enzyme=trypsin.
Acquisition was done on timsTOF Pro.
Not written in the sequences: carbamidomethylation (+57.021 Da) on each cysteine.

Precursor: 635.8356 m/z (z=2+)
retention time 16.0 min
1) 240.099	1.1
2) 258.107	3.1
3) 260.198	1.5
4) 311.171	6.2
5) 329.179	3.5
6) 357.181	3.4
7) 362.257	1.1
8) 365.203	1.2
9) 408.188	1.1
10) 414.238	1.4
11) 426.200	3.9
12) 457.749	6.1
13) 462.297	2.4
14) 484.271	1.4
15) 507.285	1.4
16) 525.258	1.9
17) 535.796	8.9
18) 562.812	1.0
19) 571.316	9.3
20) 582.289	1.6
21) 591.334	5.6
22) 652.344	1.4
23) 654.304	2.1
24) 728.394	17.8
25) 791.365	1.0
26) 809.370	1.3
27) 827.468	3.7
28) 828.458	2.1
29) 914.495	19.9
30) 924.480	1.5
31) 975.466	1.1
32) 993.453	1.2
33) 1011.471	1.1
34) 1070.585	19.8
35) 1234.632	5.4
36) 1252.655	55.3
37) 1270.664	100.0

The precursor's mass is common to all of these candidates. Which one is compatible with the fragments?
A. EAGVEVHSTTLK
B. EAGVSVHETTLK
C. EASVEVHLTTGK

Pick B, EAGVSVHETTLK. Matched b and y fragment ions: 12 for A, 16 for B and 3 for C.

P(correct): 99%
Fragment ions:
| m/z | ion |
|---|---|
| 240.099 | b3-H2O |
| 258.107 | b3 |
| 260.198 | y2 |
| 357.181 | b4 |
| 414.238 | y7++ |
| 426.200 | b5-H2O |
| 457.749 | y8++ |
| 462.297 | y4 |
| 507.285 | y9++ |
| 525.258 | b6-H2O |
| 535.796 | y10++ |
| 571.316 | y11++ |
| 591.334 | y5 |
| 728.394 | y6 |
| 791.365 | b8-H2O |
| 809.370 | b8 |
| 827.468 | y7 |
| 914.495 | y8 |
| 993.453 | b10-H2O |
| 1011.471 | b10 |
| 1070.585 | y10 |
| 1270.664 | precursor |